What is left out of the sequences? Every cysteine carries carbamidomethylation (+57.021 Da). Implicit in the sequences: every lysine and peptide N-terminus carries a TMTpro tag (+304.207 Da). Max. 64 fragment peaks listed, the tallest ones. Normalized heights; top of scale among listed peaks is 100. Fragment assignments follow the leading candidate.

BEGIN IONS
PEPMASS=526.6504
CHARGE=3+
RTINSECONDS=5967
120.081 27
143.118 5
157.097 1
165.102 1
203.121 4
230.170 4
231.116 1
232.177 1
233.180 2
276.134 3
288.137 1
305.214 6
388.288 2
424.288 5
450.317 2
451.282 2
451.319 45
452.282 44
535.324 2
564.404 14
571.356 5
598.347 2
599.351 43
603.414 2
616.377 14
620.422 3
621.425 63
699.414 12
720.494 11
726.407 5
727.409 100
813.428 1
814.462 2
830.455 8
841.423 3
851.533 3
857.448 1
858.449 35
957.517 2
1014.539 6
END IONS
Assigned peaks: y1 +K at 451.32, y2 +L at 564.40, y3 +G at 621.43, y4 +V at 720.49, y5 +M at 851.53, b1 +F at 452.28, b2 +F at 599.35, b3 +Q at 727.41, b4 +M at 858.45, b5 +V at 957.52, b6 +G at 1014.54, y3-H2O at 603.41, b4-NH3 at 841.42, a1 at 424.29, a2 at 571.36, a3 at 699.41, a4 at 830.46, internal-VG at 157.10, internal-MV-CO at 203.12, internal-MV at 231.12, internal-FQ at 276.13, internal-MVG at 288.14, immonium F at 120.08, intact tag at 305.21
Rank 1: FFQMVGLK [99%]
Chemical formula: C63[13C]14H122N12[15N]4O16S; Precursor mass error: -0.2 ppm; Matched intensity: 90%; Backbone bonds with an ion: 7 of 7; Source protein: Parvalbumin alpha (Pvalb, P02625); Organism: Rattus norvegicus; Neutral mass: 1576.929 Da

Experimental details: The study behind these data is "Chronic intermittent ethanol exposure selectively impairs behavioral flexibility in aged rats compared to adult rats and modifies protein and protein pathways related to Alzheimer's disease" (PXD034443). Species: Rattus norvegicus. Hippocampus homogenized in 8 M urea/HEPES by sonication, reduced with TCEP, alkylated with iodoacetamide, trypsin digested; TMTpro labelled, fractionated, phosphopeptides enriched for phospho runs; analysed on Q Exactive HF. Experimental condition: material: hippocampus; time: young adult (8 weeks old at start); tmt mix: ethanol gavage and water gavage rats; fraction: 7. Digestion of the proteins employed trypsin. What were the spectra measured on? Q Exactive HF.